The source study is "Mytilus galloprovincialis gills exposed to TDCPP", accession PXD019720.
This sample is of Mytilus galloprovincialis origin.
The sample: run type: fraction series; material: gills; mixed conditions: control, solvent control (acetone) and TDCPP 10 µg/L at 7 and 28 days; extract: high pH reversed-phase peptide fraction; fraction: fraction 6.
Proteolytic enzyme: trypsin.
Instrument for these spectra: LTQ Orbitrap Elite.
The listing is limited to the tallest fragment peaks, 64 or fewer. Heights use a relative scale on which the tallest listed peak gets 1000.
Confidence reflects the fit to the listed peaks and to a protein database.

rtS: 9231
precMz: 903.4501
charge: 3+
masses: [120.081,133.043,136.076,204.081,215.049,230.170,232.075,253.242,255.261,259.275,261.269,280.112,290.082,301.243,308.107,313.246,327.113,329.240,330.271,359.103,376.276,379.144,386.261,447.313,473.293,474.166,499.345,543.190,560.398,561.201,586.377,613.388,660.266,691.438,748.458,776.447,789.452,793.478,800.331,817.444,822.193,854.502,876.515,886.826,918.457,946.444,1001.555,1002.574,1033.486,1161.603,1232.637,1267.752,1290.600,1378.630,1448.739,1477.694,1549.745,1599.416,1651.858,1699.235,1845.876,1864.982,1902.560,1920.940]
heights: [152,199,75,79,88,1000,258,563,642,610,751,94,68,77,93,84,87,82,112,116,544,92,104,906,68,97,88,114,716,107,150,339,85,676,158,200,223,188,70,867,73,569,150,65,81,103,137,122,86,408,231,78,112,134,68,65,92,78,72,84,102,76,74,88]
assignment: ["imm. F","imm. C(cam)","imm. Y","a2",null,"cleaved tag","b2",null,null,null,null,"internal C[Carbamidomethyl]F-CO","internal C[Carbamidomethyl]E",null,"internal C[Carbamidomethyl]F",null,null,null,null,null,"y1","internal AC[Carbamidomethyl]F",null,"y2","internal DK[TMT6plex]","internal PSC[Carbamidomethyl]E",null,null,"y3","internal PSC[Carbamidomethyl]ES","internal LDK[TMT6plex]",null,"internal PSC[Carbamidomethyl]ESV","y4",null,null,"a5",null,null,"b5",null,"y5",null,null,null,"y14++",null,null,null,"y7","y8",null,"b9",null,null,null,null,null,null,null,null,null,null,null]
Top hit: AC[Carbamidomethyl]LDK[TMT6plex]PSC[Carbamidomethyl]ESVAC[Carbamidomethyl]FYMLAK[TMT6plex]
Conf.: high
Modified residues: carbamidomethylation on C2, a TMT 6/10/11-plex tag on K5, carbamidomethylation on C8, carbamidomethylation on C13 and a TMT 6/10/11-plex tag on K19; Chemical formula: C112[13C]8H192N26[15N]2O34S4; Intensity explained: 56%; Cleavages seen: 10 of 18; Protein: Uncharacterized protein (MGAL_10B004155, A0A8B6H9Y8); Protein positions: 142-160; Measured neutral mass: 2707.328 Da; Order taken from the database: A1-C2, L3-K5, P6-E9, S10-V11, C13-F14